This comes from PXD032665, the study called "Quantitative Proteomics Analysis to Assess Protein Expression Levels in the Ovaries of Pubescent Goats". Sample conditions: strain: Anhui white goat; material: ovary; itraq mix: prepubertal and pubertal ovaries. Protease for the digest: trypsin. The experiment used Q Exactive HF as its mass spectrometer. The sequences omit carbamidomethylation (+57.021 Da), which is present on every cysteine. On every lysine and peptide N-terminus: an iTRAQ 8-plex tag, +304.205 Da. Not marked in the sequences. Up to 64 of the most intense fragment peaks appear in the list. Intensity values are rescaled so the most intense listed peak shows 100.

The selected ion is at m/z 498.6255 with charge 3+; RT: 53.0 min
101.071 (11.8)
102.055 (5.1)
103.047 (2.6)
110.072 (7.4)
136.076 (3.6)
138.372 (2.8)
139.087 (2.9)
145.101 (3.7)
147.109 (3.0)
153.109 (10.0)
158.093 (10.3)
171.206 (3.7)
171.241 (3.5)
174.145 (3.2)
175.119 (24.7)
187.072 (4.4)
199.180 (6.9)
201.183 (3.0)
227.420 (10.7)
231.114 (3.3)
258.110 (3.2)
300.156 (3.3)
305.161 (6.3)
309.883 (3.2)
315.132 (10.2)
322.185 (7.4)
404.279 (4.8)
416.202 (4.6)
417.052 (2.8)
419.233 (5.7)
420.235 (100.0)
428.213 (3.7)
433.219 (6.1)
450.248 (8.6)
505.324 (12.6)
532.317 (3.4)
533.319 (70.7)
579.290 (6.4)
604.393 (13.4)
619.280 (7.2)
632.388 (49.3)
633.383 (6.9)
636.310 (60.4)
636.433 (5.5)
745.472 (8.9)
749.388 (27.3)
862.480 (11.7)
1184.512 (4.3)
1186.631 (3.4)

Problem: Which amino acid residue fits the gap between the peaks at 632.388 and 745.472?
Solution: The spacing comes out at 113.084. That corresponds to leucine or isoleucine (L/I), residue mass 113.084.

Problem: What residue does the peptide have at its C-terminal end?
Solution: It is arginine (R).

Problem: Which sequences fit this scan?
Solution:
1. DLVLLGEQFR: 0.99

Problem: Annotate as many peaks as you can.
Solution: b1 420.24, b2 533.32, y5 636.31, b3 632.39, y6 749.39, y1 175.12, a3 604.39, a2 505.32, immonium Q 101.07, y7 862.48, y1-NH3 158.09, b4 745.47, y3 450.25, y2 322.19, y5-NH3 619.28, y4 579.29, y2-NH3 305.16, y3-NH3 433.22, immonium E 102.06, internal-GE 187.07, internal-LGEQ 428.21, internal-LGE 300.16